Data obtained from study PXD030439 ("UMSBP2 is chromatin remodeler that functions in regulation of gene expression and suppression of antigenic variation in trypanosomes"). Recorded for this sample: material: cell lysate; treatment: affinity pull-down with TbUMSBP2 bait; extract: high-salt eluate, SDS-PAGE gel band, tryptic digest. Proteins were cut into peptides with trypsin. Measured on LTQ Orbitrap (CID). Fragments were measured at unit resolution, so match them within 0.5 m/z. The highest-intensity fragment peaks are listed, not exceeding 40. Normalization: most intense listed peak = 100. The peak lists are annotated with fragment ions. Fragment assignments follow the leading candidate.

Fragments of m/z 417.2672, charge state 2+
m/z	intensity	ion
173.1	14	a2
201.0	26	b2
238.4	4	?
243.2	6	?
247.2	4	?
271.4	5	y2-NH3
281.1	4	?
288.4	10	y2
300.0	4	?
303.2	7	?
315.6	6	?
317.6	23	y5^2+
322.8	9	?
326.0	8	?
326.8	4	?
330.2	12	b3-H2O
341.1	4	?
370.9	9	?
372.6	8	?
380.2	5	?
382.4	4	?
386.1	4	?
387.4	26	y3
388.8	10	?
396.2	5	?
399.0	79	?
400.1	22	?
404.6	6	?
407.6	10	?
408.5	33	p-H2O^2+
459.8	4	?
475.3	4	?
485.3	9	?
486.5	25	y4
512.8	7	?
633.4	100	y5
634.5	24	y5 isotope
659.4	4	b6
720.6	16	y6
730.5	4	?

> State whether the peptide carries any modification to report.
No, none.

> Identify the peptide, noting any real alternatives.
ISFVVLR (confident)

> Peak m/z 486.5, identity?
For m/z 486.5, the assignment is y4: the last 4 residues (VVLR), charge 1+.